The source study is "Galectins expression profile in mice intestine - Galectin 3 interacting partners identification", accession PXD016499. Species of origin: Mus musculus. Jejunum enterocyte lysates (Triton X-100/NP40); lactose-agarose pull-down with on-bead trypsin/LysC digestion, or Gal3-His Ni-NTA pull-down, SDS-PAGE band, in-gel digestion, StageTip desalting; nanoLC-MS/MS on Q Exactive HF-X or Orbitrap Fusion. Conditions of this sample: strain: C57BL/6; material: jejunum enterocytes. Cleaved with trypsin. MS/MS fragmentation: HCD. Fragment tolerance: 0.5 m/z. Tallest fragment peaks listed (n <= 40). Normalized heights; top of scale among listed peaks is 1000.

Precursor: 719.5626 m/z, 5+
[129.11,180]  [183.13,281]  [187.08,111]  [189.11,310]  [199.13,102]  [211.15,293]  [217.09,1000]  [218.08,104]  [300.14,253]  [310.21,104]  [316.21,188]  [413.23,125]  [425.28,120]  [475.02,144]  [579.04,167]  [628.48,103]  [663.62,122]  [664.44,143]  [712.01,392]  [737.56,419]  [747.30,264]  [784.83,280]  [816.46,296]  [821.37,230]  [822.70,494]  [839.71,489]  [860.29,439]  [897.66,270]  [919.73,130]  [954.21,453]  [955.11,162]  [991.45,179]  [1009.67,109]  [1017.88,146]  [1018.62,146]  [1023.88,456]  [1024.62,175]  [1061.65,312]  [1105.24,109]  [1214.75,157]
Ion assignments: 579.04 is y11++, 954.21 is y18++, 1105.24 is y21++, 1023.88 is y29+++, 217.09 is b2+, 316.21 is b3+, 413.23 is b4+, 129.11 is y1-H2O+, 199.13 is b2-H2O+, 821.37 is b8-H2O+, 189.11 is a2+, 839.71 is y16++ or b8+
Candidate: SEVPLVDVTKVSMSSQNDGFFAVHLKEGSEAASK
Probability: 90%
PTMs: none
Elemental formula: C156H249N41O54S
Calculated monoisotopic mass: 3592.7719 Da
Share of listed intensity explained: 38%
Protein's organism: Mus musculus